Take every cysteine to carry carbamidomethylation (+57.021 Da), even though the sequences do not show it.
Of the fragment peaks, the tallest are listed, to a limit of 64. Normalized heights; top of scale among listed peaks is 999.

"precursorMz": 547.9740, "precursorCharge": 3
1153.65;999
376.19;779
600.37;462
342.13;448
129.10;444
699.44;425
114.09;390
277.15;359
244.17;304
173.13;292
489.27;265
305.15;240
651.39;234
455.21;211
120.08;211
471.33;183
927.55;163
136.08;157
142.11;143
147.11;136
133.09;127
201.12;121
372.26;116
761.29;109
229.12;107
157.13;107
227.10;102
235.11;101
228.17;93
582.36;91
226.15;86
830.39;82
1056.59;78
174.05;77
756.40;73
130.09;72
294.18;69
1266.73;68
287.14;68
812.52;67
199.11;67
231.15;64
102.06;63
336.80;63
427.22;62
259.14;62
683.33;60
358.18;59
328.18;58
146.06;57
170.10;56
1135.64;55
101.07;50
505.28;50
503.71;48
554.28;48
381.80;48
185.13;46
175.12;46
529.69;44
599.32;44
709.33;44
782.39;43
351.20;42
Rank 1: [+42.0106]-VYALPEDLVEVKPK
Match probability: 85%
Modifications: acetylation on the N-terminus; Calculated mass: 1640.9025 Da; Precursor mass error: -1.4 ppm; Backbone bonds with an ion: 12 of 13; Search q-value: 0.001; Species: Homo sapiens; Neutral mass: 1640.900 Da
Marked peaks:
- imm(E), 102.06
- a1, 114.09
- y1-H2O, 129.10
- y1-NH3, 130.09
- imm(Y), 136.08
- y1, 147.11
- int AL-CO, 157.13
- int AL, 185.13
- int PE-CO, 199.11
- int DL-CO, 201.12
- y2-H2O, 226.15
- int PE, 227.10
- int VK, 228.17
- int DL, 229.12
- int YA, 235.11
- y2, 244.17
- a2, 277.15
- b2-H2O, 287.14
- b2, 305.15
- int DLV, 328.18
- int PED, 342.13
- b3-H2O, 358.18
- y3, 372.26
- b3, 376.19
- int LPED, 455.21
- y4, 471.33
- b4, 489.27
- int PEDLV, 554.28
- y5-H2O, 582.36
- y5, 600.37
- int PEDLVE, 683.33
- y6, 699.44
- y7, 812.52
- b7, 830.39
- y8, 927.55
- y9, 1056.59
- y10-H2O, 1135.64
- y10, 1153.65
- y11, 1266.73

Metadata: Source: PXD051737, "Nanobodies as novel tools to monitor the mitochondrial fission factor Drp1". Source organism: Homo sapiens. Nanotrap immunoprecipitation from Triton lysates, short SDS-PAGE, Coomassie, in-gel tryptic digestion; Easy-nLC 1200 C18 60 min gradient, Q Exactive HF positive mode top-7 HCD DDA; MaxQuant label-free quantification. Conditions of this sample: strain: HEK293; material: cell lysate pull-down (bound fraction); extract: nanotrap immunoprecipitation. Cleavage enzyme: trypsin. Instrument for these spectra: Q Exactive HF. Fragments with a clear isotope pattern were recalculated as singly charged ions.